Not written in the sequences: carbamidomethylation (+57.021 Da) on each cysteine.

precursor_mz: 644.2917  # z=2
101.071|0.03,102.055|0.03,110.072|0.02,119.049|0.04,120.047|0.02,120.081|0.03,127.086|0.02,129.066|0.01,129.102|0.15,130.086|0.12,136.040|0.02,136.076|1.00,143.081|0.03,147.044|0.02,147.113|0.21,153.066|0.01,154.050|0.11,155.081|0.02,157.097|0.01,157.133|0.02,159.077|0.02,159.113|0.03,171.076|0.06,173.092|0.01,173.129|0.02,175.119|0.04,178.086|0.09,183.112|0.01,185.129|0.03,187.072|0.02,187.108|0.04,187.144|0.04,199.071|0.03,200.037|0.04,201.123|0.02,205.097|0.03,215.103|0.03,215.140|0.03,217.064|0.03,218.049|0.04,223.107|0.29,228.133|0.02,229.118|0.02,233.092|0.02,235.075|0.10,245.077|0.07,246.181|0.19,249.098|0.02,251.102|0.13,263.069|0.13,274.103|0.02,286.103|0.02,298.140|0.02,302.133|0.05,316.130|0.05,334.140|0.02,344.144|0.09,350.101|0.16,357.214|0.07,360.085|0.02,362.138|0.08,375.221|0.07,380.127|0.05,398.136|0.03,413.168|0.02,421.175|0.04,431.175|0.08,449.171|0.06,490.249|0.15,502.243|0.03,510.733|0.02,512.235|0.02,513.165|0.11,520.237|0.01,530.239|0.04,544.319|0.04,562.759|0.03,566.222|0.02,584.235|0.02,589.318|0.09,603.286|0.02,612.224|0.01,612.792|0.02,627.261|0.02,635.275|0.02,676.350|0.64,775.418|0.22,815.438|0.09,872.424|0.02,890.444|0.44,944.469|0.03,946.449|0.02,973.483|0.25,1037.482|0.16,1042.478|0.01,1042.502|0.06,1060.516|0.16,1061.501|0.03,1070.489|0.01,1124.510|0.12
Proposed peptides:
- YSM(ox)DVSVDEVK (confidence 0.99)
Calculated mass: 1286.5700 Da; Intensity explained: 77%; Backbone bonds with an ion: 10 of 10; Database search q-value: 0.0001; Source protein: glutamate dehydrogenase [NAD(P)(+)] (glud1b, Q6P3L9); Position in protein: 136-146; Precursor neutral mass: 1286.569 Da
Peak assignments:
102.055: immonium E
129.102: y1-H2O
130.086: y1-NH3
136.076: immonium Y
147.113: y1
159.113: internal-VS-CO
187.108: internal-VS
201.123: internal-EV-CO
215.103: internal-DV
217.064: internal-SM(ox)-H2O
223.107: a2
229.118: internal-EV
233.092: b2-H2O
235.075: internal-SM(ox)
245.077: internal-DE
246.181: y2
251.102: b2
263.069: internal-M(ox)D
302.133: internal-DVS
334.140: b3-CH4SO
344.144: internal-VDE
350.101: internal-SM(ox)D
357.214: y3-H2O
362.138: internal-M(ox)DV
375.221: y3
380.127: b3-H2O
398.136: b3
431.175: internal-SVDE
449.171: internal-SM(ox)DV
490.249: y4
510.733: y9-NH3(2+)
513.165: b4
562.759: y10(2+)
589.318: y5
676.350: y6
775.418: y7
890.444: y8
973.483: y9-CH4SO
1037.482: y9
1060.516: y10-CH4SO
1124.510: y10

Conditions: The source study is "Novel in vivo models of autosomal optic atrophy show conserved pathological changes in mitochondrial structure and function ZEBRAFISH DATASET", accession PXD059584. The sample comes from Danio rerio. Sample conditions: material: larval heads. For digestion, trypsin was used. Instrument for these spectra: Q Exactive. The software merged each recognised isotope cluster into one peak at charge 1.